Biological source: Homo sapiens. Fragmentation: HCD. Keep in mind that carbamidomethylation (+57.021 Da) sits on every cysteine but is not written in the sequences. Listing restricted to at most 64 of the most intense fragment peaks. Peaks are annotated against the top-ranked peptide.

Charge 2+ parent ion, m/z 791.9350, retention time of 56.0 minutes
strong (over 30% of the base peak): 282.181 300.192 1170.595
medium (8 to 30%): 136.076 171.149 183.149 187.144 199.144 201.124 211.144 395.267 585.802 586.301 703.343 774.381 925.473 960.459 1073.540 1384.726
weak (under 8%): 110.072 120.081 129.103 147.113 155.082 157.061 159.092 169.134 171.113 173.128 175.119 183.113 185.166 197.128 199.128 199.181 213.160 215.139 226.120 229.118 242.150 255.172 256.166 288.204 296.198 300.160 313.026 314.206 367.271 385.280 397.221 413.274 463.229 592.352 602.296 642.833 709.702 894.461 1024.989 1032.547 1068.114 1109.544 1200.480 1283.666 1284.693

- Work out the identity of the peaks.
  immonium Y at 136.076; immonium W at 159.092; a2 at 171.149; internal-VT-CO at 173.128; y1 at 175.119; internal-VT-H2O at 183.113; internal-LP-CO at 183.149; internal-TL-CO at 187.144; internal-TL-H2O at 197.128; b2 at 199.144; internal-VT at 201.124; internal-LP at 211.144; internal-TL at 215.139; b3-H2O at 282.181; internal-VTL-H2O at 296.198; b3 at 300.192; internal-VTL at 314.206; a4 at 385.280; b4-H2O at 395.267; internal-PLW at 397.221; b4 at 413.274; y9^2+ at 585.802; y9^2+ iso1 at 586.301; y4 at 602.296; y5 at 703.343; y6 at 774.381; y7 at 960.459; y8 at 1073.540; y9 at 1170.595; y10 at 1283.666; y11 at 1384.726

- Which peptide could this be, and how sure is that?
  1) VVTLPLWATYTYR [very strong, 99%]

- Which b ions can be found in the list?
  b2, b3 and b4.

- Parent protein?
  Apelin receptor (APLNR, P35414), residues 79 to 91.